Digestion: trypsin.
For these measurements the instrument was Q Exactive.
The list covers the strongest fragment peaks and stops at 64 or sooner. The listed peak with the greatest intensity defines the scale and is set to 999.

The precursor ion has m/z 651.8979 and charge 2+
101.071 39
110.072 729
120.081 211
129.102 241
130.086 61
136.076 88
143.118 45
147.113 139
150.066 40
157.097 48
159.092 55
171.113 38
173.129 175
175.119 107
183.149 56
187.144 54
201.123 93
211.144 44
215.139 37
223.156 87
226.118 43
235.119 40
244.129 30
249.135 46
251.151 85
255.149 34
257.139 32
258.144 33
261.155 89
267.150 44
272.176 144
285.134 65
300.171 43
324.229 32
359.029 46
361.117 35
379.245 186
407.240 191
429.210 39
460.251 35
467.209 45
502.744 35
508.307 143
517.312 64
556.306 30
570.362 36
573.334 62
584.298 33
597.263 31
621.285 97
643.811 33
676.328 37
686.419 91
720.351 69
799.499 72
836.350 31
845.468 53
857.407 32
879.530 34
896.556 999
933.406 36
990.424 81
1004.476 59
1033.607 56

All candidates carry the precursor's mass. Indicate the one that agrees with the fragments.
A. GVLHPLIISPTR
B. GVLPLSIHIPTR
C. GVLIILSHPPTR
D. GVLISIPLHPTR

GVLHPLIISPTR, candidate A. Matched b and y ions per candidate: 10 for A, 4 for B, 4 for C and 4 for D.

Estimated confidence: 0.99
Fragment annotation:
ion	m/z
y_8	896.56
imm(H)	110.07
a_2	129.10
b_4	407.24
a_4	379.25
internal IS-CO	173.13
y_9-H2O^2	508.31
y_1	175.12
internal IS	201.12
y_6	686.42
internal LH-CO	223.16
internal LH	251.15
y_7	799.50
y_9^2	517.31
y_5	573.33
internal PL-CO	183.15
y_9	1033.61
b_2	157.10
internal PL	211.14
internal HP	235.12
y_4	460.25
y_8-NH3	879.53
internal PLI	324.23
y_5-NH3	556.31